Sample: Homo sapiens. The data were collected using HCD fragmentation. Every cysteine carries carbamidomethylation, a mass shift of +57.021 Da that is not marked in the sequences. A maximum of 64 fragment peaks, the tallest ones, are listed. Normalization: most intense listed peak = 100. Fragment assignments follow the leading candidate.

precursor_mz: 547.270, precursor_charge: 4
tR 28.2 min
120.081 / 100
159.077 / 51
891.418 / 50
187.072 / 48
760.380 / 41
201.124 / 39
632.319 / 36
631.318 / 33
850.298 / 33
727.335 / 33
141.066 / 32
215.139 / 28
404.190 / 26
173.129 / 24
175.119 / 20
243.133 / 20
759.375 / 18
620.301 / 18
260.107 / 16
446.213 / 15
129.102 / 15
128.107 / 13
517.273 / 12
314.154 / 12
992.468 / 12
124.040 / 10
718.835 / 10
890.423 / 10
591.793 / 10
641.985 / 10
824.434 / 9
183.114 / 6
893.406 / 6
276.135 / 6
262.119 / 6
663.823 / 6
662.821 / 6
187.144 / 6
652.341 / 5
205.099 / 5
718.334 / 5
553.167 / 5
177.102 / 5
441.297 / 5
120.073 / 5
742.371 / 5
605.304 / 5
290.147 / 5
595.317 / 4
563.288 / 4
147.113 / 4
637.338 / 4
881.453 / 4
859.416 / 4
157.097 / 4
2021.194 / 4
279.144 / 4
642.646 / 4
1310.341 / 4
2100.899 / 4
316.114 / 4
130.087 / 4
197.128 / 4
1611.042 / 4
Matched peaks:
175.119,y1
290.147,y2
404.190,y3
517.273,y4
631.318,y5
759.375,y6
890.423,y7
Best hit: EHSLLSGN[Deamidated]EKVTMQNLNDR 0.90
Modified residues: deamidation on N8
Molecular formula: C89H148N28O34S
Calculated mass: 2185.0433 Da
Backbone bonds with an ion: 7 of 18
Protein: Keratin, type I cytoskeletal 26 (KRT26, Q7Z3Y9)
Protein positions: 75-93
Neutral mass: 2185.051 Da